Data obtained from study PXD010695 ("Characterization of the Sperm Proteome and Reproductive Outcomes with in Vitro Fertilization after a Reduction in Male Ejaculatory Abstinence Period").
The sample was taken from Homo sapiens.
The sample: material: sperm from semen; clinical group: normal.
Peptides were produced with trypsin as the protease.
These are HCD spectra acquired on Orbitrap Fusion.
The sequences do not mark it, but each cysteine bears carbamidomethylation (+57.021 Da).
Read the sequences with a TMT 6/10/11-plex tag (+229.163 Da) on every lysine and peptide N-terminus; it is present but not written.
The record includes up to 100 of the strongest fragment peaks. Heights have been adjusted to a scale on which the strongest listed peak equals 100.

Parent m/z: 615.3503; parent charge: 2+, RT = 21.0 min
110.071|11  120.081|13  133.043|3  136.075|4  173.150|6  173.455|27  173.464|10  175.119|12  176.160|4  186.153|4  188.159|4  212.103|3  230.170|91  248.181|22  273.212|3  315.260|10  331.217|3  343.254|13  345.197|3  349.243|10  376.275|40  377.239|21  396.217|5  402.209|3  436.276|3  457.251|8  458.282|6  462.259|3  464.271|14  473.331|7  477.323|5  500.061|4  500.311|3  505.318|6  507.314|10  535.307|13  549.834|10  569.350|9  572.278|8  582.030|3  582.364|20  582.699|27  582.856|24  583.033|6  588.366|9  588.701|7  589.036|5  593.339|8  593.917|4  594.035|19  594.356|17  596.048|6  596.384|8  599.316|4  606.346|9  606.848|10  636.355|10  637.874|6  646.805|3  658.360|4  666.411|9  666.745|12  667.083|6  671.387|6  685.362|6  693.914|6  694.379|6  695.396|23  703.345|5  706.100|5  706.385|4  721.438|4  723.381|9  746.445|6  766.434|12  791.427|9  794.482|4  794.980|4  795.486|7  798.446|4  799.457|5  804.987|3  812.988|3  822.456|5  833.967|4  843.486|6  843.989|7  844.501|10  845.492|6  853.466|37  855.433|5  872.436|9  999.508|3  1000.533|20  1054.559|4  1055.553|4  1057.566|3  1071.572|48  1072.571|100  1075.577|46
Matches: {"FSATSMK": 0.99}
Modifications: only the fixed ones
Formula: C49[13C]8H94N10[15N]2O15S
Error: -2.5 ppm
Bond coverage: 6 of 6
Protein's organism: Homo sapiens
Fragment annotation: Imm-F (120.081); cleaved tag (230.170); a1 (349.243); y1 (376.275); b1 (377.239); a2 (436.276); b2 (464.271); y2 (507.314); b3 (535.307); parent-H2O++ (606.346); parent-H2O++ 13C (606.848); b4 (636.355); y4 (695.396); b5 (723.381); y5 (766.434); y6 (853.466)